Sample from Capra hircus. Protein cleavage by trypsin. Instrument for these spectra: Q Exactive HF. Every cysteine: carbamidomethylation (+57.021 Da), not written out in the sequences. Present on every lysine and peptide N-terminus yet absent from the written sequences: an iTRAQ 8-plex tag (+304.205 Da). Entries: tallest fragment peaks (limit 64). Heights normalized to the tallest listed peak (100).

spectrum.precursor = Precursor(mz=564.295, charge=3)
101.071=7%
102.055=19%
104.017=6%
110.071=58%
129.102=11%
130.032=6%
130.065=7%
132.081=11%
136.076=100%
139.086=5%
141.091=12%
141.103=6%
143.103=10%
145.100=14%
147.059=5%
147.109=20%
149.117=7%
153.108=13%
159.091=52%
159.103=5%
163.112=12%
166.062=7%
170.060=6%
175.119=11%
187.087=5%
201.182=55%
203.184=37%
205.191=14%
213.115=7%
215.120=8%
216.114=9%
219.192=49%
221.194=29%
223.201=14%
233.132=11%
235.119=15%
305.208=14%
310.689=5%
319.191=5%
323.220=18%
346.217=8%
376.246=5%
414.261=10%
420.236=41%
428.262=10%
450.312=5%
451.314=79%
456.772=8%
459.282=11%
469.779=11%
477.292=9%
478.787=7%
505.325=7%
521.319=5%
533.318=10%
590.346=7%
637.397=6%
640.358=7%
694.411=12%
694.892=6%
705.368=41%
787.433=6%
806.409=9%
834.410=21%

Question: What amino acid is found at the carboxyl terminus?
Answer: Lysine (K).

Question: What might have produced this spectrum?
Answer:
1. DLGDEYGWK | 0.90

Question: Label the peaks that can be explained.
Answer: {"102.055": "imm E", "136.076": "imm Y", "159.091": "imm W", "305.208": "intact tag", "310.689": "y2-17^2", "420.236": "b1", "451.314": "y1", "505.325": "a2", "533.318": "b2", "590.346": "b3", "637.397": "y2", "694.411": "y3", "705.368": "b4", "806.409": "a5", "834.410": "b5"}